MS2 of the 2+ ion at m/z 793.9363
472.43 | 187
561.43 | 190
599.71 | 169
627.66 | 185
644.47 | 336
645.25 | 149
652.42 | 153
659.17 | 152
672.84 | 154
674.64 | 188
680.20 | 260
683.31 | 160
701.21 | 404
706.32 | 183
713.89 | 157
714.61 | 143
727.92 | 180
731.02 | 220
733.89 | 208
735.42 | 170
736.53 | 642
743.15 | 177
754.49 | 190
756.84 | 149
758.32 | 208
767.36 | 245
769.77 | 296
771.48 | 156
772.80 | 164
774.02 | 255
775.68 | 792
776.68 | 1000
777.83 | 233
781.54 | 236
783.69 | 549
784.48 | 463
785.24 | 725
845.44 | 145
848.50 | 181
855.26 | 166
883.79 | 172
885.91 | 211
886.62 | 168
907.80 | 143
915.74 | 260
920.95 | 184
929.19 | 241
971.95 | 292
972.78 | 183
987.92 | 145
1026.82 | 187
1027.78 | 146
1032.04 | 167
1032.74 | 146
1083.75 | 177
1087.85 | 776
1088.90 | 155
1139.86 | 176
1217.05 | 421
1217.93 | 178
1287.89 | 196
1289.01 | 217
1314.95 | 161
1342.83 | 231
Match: DALAEGDKIILETAK, probability 98%
PTMs: none
Neutral mass: 1585.858 Da
Peaks accounted for:
| m/z | ion |
|---|---|
| 561.43 | y5 |
| 674.64 | y6 |
| 915.74 | y8 |
| 1087.85 | y10 |
| 1217.05 | y11 |
| 1287.89 | y12 |
| 644.47 | y12²⁺ |
| 701.21 | y13²⁺ |
| 736.53 | y14²⁺ |
| 1026.82 | b10 |
| 1139.86 | b11 |
| 472.43 | a5 |
| 785.24 | p-H2O²⁺ |
| 1027.78 | b10 13C |
| 1088.90 | y10 13C |
| 1217.93 | y11 13C |

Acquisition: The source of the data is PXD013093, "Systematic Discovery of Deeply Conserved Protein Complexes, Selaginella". The sample comes from Selaginella moellendorffii. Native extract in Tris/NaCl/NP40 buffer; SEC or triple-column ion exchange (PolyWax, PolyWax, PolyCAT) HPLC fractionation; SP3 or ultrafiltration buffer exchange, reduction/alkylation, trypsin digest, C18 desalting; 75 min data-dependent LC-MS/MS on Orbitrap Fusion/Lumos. Sample details: run type: fraction series; material: green tissue; extract: native protein extract, size exclusion chromatography; fraction: SEC fraction 03. Proteins were cut into peptides with trypsin. Instrument of acquisition: Orbitrap Fusion Lumos. Fragment m/z values are accurate only to about 0.5.